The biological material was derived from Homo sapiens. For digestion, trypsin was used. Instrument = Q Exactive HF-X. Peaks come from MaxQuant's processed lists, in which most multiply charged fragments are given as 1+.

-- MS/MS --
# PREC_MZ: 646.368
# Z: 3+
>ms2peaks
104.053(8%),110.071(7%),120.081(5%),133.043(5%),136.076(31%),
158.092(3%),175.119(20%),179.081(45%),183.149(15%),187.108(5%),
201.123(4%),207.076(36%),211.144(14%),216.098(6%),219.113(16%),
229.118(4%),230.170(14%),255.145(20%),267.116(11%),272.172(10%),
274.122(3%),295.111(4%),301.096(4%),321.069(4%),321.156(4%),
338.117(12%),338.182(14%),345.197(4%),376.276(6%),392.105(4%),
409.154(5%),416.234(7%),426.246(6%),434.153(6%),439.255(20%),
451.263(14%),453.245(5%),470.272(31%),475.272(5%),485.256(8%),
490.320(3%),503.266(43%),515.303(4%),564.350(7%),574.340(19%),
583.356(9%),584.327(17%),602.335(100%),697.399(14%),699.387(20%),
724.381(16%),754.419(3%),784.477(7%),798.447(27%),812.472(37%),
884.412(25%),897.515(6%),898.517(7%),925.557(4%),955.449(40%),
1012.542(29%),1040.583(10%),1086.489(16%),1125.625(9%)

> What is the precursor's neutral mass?
Applying (m/z − 1.00728) × 3 yields 1936.082 Da.

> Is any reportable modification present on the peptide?
Yes. Modification entry: a TMT 6/10/11-plex tag on the N-terminus.

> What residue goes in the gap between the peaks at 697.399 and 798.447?
Difference 101.048, in line with threonine (T) (residue mass 101.048).

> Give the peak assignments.
175.119 is y1 +R, 272.172 is y2 +P, 470.272 is y4 +PT, 583.356 is y5 +L, 697.399 is y6 +N, 798.447 is y7 +T, 897.515 is y8 +V, 1012.542 is y9 +D, 1125.625 is y10 +I, 345.197 is b1 +[TMT6plex]-D, 416.234 is b2 +A, 503.266 is b3 +S, 602.335 is b4 +V, 699.387 is b5 +P, 812.472 is b6 +L, 925.557 is b7 +I, 1040.583 is b8 +D, 158.092 is y1-NH3, 255.145 is y2-NH3, 453.245 is y4-NH3, 485.256 is b3-H2O, 584.327 is b4-H2O, 475.272 is a3, 574.340 is a4, 784.477 is a6, 183.149 is int PL-CO, 187.108 is int SV, 201.123 is int VT, 211.144 is int PL, 216.098 is int TN, 229.118 is int ID, 439.255 is int PLID, 230.170 is tag ion

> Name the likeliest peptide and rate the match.
[TMT6plex]-DASVPLIDVTNLPTPR
Confidence: 99%

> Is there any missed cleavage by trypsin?
Missed cleavages: none.

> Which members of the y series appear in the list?
y1, y2, y4, y5, y6, y7, y8, y9 and y10.

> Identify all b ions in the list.
b1, b2, b3, b4, b5, b6, b7 and b8.